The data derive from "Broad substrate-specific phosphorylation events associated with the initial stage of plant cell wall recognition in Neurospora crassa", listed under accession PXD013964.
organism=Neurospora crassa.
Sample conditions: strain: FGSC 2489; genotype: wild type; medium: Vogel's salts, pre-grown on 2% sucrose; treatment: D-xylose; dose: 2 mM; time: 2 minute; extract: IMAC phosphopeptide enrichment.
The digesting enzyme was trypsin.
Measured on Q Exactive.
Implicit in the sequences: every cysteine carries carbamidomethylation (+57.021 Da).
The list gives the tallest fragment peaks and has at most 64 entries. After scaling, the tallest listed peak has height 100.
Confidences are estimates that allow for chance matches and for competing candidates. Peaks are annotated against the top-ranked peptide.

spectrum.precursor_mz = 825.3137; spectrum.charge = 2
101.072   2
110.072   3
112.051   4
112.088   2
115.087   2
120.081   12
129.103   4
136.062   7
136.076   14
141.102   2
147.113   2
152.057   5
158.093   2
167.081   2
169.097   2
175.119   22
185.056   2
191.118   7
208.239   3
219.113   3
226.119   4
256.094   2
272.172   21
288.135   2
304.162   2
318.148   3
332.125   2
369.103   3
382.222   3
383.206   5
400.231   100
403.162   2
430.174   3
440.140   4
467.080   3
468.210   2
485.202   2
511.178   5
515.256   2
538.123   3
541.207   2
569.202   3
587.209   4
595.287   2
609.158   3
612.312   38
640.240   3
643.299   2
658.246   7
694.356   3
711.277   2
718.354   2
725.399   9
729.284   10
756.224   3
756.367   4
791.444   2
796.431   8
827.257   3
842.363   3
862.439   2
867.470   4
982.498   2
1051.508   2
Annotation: y1 175.119; y3 400.231; y4 515.256; y5 612.312; y6 725.399; y7 796.431; y8 867.470; y9 982.498; b2 219.113; y1-NH3 158.093; y3-H2O 382.222; y3-NH3 383.206; y5-NH3 595.287; y10-H3PO4 1051.508; b3-H3PO4 288.135; b4-H3PO4 403.162; b7-H3PO4 756.224; b8-H3PO4 827.257; a2 191.118; internal-PQ 226.119; imm(Q) 101.072; imm(R-NH3) 112.088; imm(F) 120.081
Candidate: AFS(+79.97)DS(+79.97)DAAIPDPQR (99%)
Modified residues: phosphorylation on S3 and phosphorylation on S5
Error: -2.6 ppm
Explained intensity: 61%
Bond coverage: 9 of 13
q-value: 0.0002
Taxon: Neurospora crassa
Neutral mass: 1648.613 Da
Residues whose order the peaks leave open: A1-F2, S3-S5, P12-Q13